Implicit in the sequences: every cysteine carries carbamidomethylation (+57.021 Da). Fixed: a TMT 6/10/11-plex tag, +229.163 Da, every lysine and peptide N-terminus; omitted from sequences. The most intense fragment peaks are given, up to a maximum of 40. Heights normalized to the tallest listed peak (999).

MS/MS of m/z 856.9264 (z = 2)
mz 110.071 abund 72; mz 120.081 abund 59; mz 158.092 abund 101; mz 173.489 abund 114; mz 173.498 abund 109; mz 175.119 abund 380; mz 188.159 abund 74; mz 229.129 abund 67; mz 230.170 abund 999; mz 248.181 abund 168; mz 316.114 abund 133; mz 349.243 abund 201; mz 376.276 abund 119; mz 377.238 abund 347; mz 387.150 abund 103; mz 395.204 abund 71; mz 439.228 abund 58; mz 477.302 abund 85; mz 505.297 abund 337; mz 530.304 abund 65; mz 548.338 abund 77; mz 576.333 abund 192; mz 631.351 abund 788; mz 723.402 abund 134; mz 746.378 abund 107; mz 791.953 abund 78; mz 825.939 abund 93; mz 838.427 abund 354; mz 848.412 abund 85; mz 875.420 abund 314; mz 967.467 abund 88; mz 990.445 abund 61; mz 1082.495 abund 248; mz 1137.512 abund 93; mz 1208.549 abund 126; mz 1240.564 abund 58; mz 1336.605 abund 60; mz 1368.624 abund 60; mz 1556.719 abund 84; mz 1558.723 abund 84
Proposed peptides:
  FQAFDEDTGQVAR (99%)
Modifications: only the fixed ones
Molecular formula: C72[13C]4H114N19[15N]O25
Monoisotopic mass: 1711.8369 Da
Precursor mass error: +0.8 ppm
Explained intensity: 80%
Bonds covered: 11 of 12
Order taken from the database: V11-A12
Peak identities: {"230.170": "intact tag", "631.351": "y6", "175.119": "y1", "838.427": "b5", "377.238": "b1", "505.297": "b2", "875.420": "y8", "1082.495": "b7", "349.243": "a1", "576.333": "b3", "723.402": "b4", "1208.549": "y11", "746.378": "y7", "158.092": "y1-NH3", "1137.512": "y10", "967.467": "b6", "477.302": "a2", "848.412": "p-NH3^2+", "548.338": "a3", "229.129": "y2-NH3", "530.304": "y5", "990.445": "y9", "1368.624": "b10", "1336.605": "y12", "120.081": "immonium F", "1240.564": "b9"}

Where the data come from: Sample: Sus scrofa domesticus. Sample details: strain: Large White; material: myocardial tissue. Digestion was done with trypsin. Mass spectrometer: Orbitrap Fusion. Fragmentation method: HCD.